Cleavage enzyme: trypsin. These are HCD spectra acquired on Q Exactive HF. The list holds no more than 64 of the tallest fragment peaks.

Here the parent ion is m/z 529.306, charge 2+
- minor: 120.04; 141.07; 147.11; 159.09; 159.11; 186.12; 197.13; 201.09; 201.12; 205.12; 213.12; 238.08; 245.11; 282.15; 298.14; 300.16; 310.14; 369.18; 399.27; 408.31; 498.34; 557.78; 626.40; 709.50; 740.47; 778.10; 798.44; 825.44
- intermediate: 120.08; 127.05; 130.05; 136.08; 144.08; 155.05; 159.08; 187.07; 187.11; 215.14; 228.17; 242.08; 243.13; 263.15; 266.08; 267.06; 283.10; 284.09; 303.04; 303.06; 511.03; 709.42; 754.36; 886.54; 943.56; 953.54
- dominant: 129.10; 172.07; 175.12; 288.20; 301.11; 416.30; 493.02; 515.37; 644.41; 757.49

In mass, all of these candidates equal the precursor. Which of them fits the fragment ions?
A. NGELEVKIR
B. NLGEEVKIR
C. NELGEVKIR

A; NGELEVKIR. In terms of matched b and y ions, the counts are 10 for A, 6 for B and 6 for C.

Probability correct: 0.99
Ions assigned:
y6: 757.49
y5: 644.41
b2: 172.07
b3: 301.11
y4: 515.37
y1: 175.12
y3: 416.30
y2: 288.20
a2: 144.08
y7: 886.54
b3-17: 284.09
b2-17: 155.05
y8: 943.56
internal-GE: 187.07
internal-EL: 243.13
internal-GE-28: 159.08
b3-18: 283.10
internal-EL-28: 215.14
internal-VK: 228.17
y5-18: 626.40
y3-17: 399.27
internal-GEL: 300.16
y4-17: 498.34
internal-GEL-18: 282.15
y6-17: 740.47